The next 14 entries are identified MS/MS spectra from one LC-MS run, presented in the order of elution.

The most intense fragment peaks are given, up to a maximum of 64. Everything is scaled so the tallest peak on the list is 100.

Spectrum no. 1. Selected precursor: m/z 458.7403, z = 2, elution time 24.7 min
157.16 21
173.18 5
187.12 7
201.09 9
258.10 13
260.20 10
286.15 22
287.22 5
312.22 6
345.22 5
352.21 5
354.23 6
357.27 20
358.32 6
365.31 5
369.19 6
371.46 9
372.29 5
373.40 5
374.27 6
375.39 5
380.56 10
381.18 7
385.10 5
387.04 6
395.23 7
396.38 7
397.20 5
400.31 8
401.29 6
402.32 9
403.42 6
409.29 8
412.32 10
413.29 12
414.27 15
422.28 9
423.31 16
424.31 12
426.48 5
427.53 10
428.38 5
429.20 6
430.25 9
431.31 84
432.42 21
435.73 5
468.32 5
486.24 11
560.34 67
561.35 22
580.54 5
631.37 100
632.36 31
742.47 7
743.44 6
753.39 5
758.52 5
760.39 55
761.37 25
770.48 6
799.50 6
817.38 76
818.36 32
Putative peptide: VGEAEGNIK
Estimated confidence: near certain
Peak annotations:
* 631.37 = y(6)
* 431.31 = y(4)
* 817.38 = y(8)
* 560.34 = y(5)
* 760.39 = y(7)
* 818.36 = y(8) 13C
* 632.36 = y(6) 13C
* 761.37 = y(7) 13C
* 561.35 = y(5) 13C
* 286.15 = b(3)
* 432.42 = y(4) 13C
* 157.16 = b(2)
* 357.27 = b(4) or y(3)-NH3
* 414.27 = y(4)-NH3
* 258.10 = a(3)
* 413.29 = y(4)-H2O
* 486.24 = b(5)
* 260.20 = y(2)
* 409.29 = y(8)++
* 799.50 = y(8)-H2O
* 770.48 = b(8)
* 374.27 = y(3)
* 468.32 = b(5)-H2O
* 753.39 = b(8)-NH3

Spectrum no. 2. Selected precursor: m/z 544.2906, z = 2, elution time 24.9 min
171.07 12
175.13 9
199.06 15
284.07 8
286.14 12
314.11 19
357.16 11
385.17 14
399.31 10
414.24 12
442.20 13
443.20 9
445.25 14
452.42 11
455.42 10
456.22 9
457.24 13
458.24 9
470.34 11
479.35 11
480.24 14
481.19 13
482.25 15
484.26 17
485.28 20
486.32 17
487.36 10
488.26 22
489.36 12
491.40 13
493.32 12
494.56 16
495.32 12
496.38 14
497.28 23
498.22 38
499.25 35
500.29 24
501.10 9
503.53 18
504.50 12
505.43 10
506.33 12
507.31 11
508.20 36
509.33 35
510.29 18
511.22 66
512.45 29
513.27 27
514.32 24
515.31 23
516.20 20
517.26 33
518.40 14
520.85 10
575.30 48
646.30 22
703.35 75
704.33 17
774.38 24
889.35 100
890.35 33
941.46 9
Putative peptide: VVDAGASQNVK
Estimated confidence: near certain
Peak annotations:
* 889.35 = y(9)
* 703.35 = y(7)
* 575.30 = y(5)
* 890.35 = y(9) 13C
* 774.38 = y(8)
* 488.26 = y(4)
* 646.30 = y(6)
* 314.11 = b(3)
* 704.33 = y(7) 13C
* 199.06 = b(2)
* 445.25 = y(9)++
* 385.17 = b(4)
* 442.20 = b(5)
* 286.14 = a(3)
* 171.07 = a(2)
* 357.16 = a(4)
* 941.46 = b(10)

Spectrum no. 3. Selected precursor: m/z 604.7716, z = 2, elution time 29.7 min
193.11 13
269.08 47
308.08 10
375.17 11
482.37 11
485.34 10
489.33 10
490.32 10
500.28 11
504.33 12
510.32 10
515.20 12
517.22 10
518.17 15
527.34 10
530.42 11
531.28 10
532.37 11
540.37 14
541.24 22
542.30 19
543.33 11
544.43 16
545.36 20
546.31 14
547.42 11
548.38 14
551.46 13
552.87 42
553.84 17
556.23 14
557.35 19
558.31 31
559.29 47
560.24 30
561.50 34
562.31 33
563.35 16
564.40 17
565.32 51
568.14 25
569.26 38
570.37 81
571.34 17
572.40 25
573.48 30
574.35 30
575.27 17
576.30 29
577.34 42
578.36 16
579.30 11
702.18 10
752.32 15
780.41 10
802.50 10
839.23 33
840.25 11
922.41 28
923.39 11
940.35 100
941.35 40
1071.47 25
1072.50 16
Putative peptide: HMTSFTEAER
Estimated confidence: near certain
Peak annotations:
* 940.35 = y(8)
* 269.08 = b(2)
* 941.35 = y(8) 13C
* 839.23 = y(7)
* 922.41 = y(8)-H2O
* 1071.47 = y(9)
* 1072.50 = y(9) 13C
* 752.32 = y(6)
* 504.33 = y(4)
* 375.17 = y(3)
* 923.39 = y(8)-H2O 13C
* 840.25 = y(7) 13C

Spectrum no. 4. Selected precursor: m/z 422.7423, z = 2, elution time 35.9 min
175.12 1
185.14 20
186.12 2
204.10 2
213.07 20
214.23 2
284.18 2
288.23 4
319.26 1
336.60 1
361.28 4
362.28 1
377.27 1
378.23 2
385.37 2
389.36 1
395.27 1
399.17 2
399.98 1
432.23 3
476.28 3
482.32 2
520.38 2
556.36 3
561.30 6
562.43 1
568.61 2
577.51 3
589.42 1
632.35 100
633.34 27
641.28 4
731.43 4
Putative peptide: LVAELDGK
Estimated confidence: near certain
Peak annotations:
* 632.35 = y(6)
* 633.34 = y(6) 13C
* 185.14 = a(2)
* 213.07 = b(2)
* 561.30 = y(5)
* 731.43 = y(7)
* 641.28 = b(6)
* 432.23 = y(4)
* 284.18 = b(3)
* 204.10 = y(2)
* 562.43 = y(5) 13C

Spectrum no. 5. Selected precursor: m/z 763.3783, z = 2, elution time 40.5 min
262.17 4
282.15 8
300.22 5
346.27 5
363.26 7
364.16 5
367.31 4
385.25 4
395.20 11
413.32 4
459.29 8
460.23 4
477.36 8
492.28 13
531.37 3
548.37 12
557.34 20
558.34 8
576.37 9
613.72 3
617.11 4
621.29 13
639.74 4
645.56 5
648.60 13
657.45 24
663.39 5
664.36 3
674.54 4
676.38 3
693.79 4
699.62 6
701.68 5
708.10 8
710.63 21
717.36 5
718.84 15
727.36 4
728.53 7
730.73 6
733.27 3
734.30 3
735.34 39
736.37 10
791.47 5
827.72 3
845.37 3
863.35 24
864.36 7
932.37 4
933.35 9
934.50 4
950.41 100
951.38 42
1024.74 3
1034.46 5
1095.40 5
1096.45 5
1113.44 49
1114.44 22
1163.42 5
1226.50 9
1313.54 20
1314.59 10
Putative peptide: LVSLYSQNEETSR
Estimated confidence: near certain
Peak annotations:
* 950.41 = y(8)
* 1113.44 = y(9)
* 951.38 = y(8) 13C
* 735.34 = y(6)
* 657.45 = y(11)++
* 863.35 = y(7)
* 1114.44 = y(9) 13C
* 1313.54 = y(11)
* 557.34 = y(9)++
* 492.28 = y(4)
* 621.29 = y(5)
* 548.37 = a(5)
* 395.20 = b(4)-H2O
* 736.37 = y(6) 13C
* 1314.59 = y(11) 13C
* 933.35 = y(8)-NH3
* 1226.50 = y(10)
* 576.37 = b(5)
* 282.15 = b(3)-H2O
* 363.26 = y(3)
* 864.36 = y(7) 13C
* 346.27 = y(3)-NH3
* 1096.45 = y(9)-NH3
* 300.22 = b(3)
* 791.47 = b(7)
* 663.39 = b(6)
* 1095.40 = y(9)-H2O
* 717.36 = y(6)-H2O
* 1163.42 = b(10)
* 1034.46 = b(9)
* 932.37 = y(8)-H2O
* 385.25 = a(4)
* 934.50 = y(8)-NH3 13C
* 262.17 = y(2)
* 413.32 = b(4)
* 845.37 = y(7)-H2O

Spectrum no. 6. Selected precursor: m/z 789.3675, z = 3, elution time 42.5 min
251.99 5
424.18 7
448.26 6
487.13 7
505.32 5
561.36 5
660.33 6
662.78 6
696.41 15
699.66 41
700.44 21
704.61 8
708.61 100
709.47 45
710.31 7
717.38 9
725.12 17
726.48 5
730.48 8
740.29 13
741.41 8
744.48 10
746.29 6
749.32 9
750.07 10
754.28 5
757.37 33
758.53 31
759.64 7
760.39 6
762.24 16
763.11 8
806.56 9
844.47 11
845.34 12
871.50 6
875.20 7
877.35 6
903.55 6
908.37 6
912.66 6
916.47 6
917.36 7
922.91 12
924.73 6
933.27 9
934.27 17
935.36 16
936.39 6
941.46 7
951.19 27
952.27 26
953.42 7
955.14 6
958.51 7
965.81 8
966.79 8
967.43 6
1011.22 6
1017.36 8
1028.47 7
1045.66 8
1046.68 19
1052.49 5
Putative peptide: DSNTSNM[Oxidation]GQPSSVSNSPVLTATR
Estimated confidence: very likely
Peak annotations:
* 708.61 = y(14)++
* 757.37 = y(7)
* 951.19 = b(9)
* 934.27 = b(9)-NH3
* 762.24 = b(15)++
* 740.29 = y(7)-NH3
* 844.47 = y(8)
* 933.27 = b(9)-H2O
* 749.32 = b(7)-NH3
* 704.61 = b(14)++
* 1045.66 = y(10) or b(21)++
* 741.41 = y(7)-NH3 13C
* 487.13 = b(5)-H2O
* 941.46 = y(9)-NH3
* 1028.47 = y(10)-NH3
* 958.51 = y(9)
* 660.33 = y(6)
* 448.26 = y(4)
* 903.55 = b(18)++
* 505.32 = b(5)
* 561.36 = y(5)

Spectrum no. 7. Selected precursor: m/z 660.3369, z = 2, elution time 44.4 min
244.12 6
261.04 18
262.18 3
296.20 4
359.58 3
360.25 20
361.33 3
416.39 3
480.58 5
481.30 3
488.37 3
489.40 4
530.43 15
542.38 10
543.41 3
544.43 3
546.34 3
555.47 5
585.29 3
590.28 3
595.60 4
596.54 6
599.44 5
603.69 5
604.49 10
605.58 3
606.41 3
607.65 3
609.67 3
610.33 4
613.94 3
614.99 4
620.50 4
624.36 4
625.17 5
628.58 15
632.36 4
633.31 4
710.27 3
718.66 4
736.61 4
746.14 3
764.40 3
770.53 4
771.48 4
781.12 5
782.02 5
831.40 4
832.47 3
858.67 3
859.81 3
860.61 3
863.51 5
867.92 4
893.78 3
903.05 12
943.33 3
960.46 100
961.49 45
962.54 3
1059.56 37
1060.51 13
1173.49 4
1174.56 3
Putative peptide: LM[Oxidation]VPNC[Carbamidomethyl]TEIVK
Estimated confidence: near certain
Peak annotations:
* 960.46 = y(8)
* 1059.56 = y(9)
* 360.25 = b(3)
* 261.04 = b(2)
* 530.43 = y(9)++
* 1060.51 = y(9) 13C
* 863.51 = y(7)
* 1173.49 = b(10)
* 1174.56 = b(10) 13C
* 361.33 = b(3) 13C
* 488.37 = y(4)

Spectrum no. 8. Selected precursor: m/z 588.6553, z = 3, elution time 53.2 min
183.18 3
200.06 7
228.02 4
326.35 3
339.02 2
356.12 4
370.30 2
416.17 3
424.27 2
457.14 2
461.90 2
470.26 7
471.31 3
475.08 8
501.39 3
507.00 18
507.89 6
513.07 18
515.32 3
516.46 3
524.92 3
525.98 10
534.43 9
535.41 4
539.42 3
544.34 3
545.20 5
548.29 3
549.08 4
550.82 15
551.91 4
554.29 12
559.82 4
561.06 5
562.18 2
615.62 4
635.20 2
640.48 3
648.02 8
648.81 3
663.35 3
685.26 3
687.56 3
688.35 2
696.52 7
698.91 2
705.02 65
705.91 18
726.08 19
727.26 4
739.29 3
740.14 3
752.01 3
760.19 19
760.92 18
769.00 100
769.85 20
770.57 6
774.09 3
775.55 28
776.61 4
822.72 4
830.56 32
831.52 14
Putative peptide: NLQNNLQSLSHVALGR
Estimated confidence: near certain
Peak annotations:
* 769.00 = y(14)++
* 705.02 = y(13)++
* 760.19 = y(14)-H2O++
* 513.07 = y(14)+++ or b(9)++
* 550.82 = y(15)+++
* 534.43 = y(10)++
* 648.02 = y(12)++
* 356.12 = b(3)
* 228.02 = b(2)
* 739.29 = y(7)
* 416.17 = y(4)
* 515.32 = y(5)

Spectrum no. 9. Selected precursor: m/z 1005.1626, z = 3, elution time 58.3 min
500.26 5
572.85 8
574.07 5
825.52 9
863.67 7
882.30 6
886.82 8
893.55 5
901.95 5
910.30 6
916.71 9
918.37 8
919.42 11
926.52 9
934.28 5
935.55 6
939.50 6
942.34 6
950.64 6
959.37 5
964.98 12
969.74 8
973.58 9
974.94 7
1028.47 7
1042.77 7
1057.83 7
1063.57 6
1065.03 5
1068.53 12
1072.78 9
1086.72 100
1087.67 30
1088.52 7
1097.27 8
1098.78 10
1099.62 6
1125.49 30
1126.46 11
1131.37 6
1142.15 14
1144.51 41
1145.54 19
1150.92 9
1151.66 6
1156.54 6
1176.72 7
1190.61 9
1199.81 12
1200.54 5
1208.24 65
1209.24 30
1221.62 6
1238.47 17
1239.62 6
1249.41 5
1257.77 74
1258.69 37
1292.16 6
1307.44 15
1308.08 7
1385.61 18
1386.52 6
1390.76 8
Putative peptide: ATDLVVNEPGTFEIHFVPEC[Carbamidomethyl]GGAAQVQK
Estimated confidence: very likely
Peak annotations:
* 1086.72 = y(20)++
* 1257.77 = y(23)++
* 1208.24 = y(22)++
* 1144.51 = y(11)
* 1145.54 = y(11) 13C
* 1307.44 = y(24)++
* 1142.15 = y(21)-H2O++
* 825.52 = b(8)-NH3
* 926.52 = b(17)-H2O++
* 1150.92 = y(21)++
* 572.85 = y(11)++
* 918.37 = y(9)
* 1390.76 = y(13)
* 935.55 = b(17)++
* 939.50 = b(9)
* 500.26 = b(5)

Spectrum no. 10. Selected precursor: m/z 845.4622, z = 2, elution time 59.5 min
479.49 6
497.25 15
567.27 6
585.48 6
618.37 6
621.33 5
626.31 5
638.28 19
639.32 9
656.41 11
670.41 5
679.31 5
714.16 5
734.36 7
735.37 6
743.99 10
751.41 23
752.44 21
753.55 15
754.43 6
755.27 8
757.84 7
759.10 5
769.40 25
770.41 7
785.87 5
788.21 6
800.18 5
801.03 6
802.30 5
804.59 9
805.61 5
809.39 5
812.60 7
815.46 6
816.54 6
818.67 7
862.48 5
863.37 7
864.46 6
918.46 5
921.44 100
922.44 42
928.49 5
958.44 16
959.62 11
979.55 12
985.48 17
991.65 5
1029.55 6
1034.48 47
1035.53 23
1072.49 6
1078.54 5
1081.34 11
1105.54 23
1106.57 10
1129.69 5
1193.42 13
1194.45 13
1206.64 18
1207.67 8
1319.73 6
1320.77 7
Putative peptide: GANGALTALPSVYSLAGK
Estimated confidence: very likely
Peak annotations:
* 921.44 = y(9)
* 1034.48 = y(10)
* 922.44 = y(9) 13C
* 769.40 = b(9)
* 751.41 = b(9)-H2O
* 1105.54 = y(11)
* 638.28 = y(6) or b(8)-H2O
* 1206.64 = y(12)
* 656.41 = b(8)
* 1106.57 = y(11) 13C
* 1207.67 = y(12) 13C
* 770.41 = b(9) 13C
* 567.27 = b(7)-H2O
* 1319.73 = y(13)
* 621.33 = y(6)-NH3

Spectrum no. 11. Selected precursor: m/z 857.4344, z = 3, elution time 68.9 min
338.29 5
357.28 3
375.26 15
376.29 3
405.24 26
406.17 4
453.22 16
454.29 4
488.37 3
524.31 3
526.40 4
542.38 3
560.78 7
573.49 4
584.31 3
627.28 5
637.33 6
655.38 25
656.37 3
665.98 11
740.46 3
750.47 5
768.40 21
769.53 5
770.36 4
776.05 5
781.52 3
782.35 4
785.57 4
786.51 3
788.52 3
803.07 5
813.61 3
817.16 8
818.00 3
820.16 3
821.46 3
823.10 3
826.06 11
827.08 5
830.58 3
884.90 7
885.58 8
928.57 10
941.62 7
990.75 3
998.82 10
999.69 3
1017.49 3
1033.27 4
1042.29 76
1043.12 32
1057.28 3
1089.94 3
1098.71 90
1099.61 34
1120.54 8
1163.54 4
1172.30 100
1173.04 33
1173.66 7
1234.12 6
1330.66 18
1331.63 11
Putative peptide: NLFISNLTEAITDEDIKEEFTK
Estimated confidence: very likely
Peak annotations:
* 1172.30 = y(20)++
* 1098.71 = y(19)++
* 1042.29 = y(18)++
* 375.26 = b(3)
* 665.98 = y(17)+++
* 998.82 = y(17)++
* 1120.54 = y(9)-H2O
* 884.90 = y(15)++
* 941.62 = y(16)++
* 488.37 = b(4)
* 357.28 = b(3)-H2O
* 524.31 = y(4)
* 376.29 = b(3) 13C

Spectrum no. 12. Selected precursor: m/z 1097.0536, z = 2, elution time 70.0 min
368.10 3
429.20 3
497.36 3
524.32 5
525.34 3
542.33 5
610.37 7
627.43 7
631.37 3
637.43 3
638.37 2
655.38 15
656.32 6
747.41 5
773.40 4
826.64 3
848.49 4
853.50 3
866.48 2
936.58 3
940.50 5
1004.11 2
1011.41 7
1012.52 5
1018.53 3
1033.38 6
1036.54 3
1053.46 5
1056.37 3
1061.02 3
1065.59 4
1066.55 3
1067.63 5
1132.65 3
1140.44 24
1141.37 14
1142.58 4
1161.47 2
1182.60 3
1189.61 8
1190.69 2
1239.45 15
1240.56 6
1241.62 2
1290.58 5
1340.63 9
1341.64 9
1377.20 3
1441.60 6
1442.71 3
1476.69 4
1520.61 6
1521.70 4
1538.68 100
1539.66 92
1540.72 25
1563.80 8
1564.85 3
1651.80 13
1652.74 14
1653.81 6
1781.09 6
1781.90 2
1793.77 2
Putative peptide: LGELELPTTVEYTWEDVAK
Estimated confidence: near certain
Peak annotations:
* 1538.68 = y(13)
* 1539.66 = y(13) 13C
* 1140.44 = y(9)
* 1239.45 = y(10)
* 655.38 = b(6)
* 1141.37 = y(9) 13C
* 1652.74 = y(14) 13C
* 1651.80 = y(14)
* 1340.63 = y(11)
* 1341.64 = y(11) 13C
* 1011.41 = y(8)
* 627.43 = a(6)
* 1240.56 = y(10) 13C
* 1441.60 = y(12)
* 656.32 = b(6) 13C
* 1520.61 = y(13)-H2O
* 1053.46 = b(10)
* 542.33 = b(5)
* 524.32 = b(5)-H2O
* 747.41 = y(6)
* 1012.52 = y(8) 13C
* 848.49 = y(7)
* 853.50 = b(8)
* 1036.54 = b(10)-NH3
* 637.43 = b(6)-H2O
* 1442.71 = y(12) 13C
* 1182.60 = b(11)
* 936.58 = b(9)-H2O

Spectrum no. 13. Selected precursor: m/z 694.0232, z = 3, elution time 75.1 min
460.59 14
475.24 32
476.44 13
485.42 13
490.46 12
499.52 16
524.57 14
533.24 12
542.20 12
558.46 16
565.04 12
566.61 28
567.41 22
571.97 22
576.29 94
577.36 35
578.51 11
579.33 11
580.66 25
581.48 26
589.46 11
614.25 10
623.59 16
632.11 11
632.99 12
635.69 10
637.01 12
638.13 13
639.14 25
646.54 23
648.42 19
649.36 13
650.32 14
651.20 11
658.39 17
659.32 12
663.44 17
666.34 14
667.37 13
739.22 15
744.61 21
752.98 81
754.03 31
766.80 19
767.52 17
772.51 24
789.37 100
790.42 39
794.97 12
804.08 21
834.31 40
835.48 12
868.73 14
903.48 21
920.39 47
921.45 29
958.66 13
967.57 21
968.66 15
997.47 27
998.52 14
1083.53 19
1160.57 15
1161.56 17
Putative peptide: LTLHGLAQYYMNVTEAQK
Estimated confidence: near certain
Peak annotations:
* 789.37 = y(7)
* 576.29 = y(5)
* 752.98 = b(13)++
* 920.39 = y(8)
* 834.31 = b(8)
* 790.42 = y(7) 13C
* 577.36 = y(5) 13C
* 475.24 = y(4)
* 921.45 = y(8) 13C
* 997.47 = b(9)
* 646.54 = b(11)++
* 903.48 = b(16)++ or y(8)-NH3
* 967.57 = b(17)++
* 1083.53 = y(9)
* 499.52 = b(9)++
* 1160.57 = b(10)
* 998.52 = b(9) 13C
* 476.44 = y(4) 13C
* 542.20 = y(9)++
* 835.48 = b(8) 13C

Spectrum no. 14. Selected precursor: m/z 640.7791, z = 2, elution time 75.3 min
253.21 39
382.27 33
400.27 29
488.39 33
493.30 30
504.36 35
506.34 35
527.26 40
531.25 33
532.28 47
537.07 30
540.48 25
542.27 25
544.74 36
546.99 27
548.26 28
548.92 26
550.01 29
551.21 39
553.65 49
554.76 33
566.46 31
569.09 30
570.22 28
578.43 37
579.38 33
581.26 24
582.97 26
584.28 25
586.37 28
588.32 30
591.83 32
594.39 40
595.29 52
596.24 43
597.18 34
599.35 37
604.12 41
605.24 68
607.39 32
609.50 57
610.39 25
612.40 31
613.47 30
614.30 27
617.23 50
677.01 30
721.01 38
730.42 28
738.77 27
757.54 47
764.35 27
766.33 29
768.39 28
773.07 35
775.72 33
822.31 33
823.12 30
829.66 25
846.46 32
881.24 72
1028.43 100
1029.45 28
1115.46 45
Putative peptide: LGYTAEDMFSF
Estimated confidence: near certain
Peak annotations:
* 1028.43 = b(9)
* 881.24 = b(8)
* 1115.46 = b(10)
* 253.21 = y(2)
* 506.34 = b(5)
* 531.25 = y(4)
* 846.46 = y(7)
* 400.27 = y(3)
* 1029.45 = b(9) 13C

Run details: The origin of the sample is Trypanosoma cruzi Dm28c. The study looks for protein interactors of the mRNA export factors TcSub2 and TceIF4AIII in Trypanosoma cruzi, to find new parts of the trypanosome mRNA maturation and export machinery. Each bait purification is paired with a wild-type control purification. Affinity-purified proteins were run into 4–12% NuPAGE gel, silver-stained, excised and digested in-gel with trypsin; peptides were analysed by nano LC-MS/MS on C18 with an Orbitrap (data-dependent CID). Recorded for this sample: strain: Dm28c; treatment: pull-down bait TcSub2. The proteins had been digested by trypsin. Measurements were performed with LTQ Orbitrap XL ETD as the instrument. Expect fragment mass errors of up to 0.5 m/z.